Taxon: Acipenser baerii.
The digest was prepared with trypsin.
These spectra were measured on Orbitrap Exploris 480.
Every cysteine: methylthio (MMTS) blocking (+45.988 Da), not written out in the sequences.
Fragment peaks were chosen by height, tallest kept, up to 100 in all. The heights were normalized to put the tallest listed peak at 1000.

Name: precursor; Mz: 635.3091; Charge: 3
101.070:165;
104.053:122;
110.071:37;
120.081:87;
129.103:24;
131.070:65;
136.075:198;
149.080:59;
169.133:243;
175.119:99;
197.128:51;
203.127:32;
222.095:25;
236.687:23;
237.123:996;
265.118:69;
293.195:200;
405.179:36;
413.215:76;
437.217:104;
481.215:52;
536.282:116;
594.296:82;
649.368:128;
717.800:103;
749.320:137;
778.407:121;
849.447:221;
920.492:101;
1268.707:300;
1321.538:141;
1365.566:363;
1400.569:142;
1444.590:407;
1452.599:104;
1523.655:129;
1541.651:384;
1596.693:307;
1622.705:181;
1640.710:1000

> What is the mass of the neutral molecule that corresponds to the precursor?
It comes to 1902.905 Da, via (m/z − 1.00728) × 3.

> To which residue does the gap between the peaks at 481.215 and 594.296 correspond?
The two peaks differ by 113.081; this matches leucine or isoleucine (L/I), residue mass 113.084.

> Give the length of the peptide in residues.
The peptide has 16 residues.

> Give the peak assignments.
175.119: y1 +R, 437.217: y3 +FD, 536.282: y4 +V, 649.368: y5 +L, 778.407: y6 +E, 849.447: y7 +A, 920.492: y8 +A, 481.215: b4, 594.296: b5 +I, 101.070: imm(Q), 104.053: imm(M), 110.071: imm(H), 120.081: imm(F)

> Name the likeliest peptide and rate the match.
1) TNHQIMQMAAELVFDR	very strong, 99%

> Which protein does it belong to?
Vitellogenin (EOD39_13742, A0A662YPA3, Acipenser ruthenus), residues 366 to 381.

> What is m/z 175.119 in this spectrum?
The m/z 175.119 peak is y1, meaning the last residue (R), charge 1+.

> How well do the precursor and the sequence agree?
Compared with the calculated m/z (635.3100), the error amounts to -1.3 ppm.